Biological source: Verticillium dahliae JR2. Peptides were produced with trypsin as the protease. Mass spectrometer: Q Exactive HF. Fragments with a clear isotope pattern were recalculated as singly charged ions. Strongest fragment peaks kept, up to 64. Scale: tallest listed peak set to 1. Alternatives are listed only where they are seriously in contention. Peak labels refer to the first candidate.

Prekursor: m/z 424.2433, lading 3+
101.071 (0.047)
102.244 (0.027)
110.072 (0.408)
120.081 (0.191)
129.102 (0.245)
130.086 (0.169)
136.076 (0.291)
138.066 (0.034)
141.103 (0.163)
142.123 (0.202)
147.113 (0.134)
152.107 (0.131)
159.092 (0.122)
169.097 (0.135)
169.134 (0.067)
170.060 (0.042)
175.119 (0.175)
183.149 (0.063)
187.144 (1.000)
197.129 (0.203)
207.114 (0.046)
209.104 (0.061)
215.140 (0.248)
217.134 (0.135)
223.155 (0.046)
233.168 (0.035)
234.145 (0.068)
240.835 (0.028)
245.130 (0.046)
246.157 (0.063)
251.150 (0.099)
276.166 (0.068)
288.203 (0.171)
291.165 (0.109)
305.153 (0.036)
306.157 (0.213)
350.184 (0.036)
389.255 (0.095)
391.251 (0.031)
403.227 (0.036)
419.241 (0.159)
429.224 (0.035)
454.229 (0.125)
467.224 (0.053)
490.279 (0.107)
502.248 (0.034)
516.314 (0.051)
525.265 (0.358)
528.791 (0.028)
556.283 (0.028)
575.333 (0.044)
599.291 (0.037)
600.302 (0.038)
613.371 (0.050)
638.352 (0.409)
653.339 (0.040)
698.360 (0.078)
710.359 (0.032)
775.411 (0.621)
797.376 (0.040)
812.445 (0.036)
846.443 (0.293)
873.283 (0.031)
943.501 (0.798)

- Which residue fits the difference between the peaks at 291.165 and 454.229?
  Delta = 163.064; match: tyrosine (Y) (residue mass 163.063).

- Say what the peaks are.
  147.113 is y(1)+ | 234.145 is y(2)+ | 291.165 is y(3)+ | 454.229 is y(4)+ | 525.265 is y(5)+ | 638.352 is y(6)+ | 775.411 is y(7)+ | 846.443 is y(8)+ | 943.501 is y(9)+ | 528.791 is y(10)++ | 215.140 is b(2)+ | 129.102 is y(1)-H2O+ | 130.086 is y(1)-NH3+ | 197.129 is b(2)-H2O+ | 187.144 is a(2)+ | 141.103 is internal-PA-CO | 169.097 is internal-PA | 209.104 is internal-AH | 223.155 is internal-HL-CO | 251.150 is internal-HL | 306.157 is internal-PAH | 419.241 is internal-IPAH | 490.279 is internal-PAHLA | 653.339 is internal-PAHLAY | 110.072 is H immonium | 136.076 is Y immonium

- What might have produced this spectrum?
  LTIPAHLAYGSK
Chance of being right: 0.99

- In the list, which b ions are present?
  b2.

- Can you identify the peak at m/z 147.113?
  m/z 147.113, ion y(1)+, the last residue (K), charge 1+.

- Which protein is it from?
  FK506-binding protein (BJF96_g8497, A0AA44WCD8), residues 429 to 440; it is shared, with other genes numbering 1.

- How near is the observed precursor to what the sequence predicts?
  m/z (calc) = 424.2433; error = 0.0 ppm.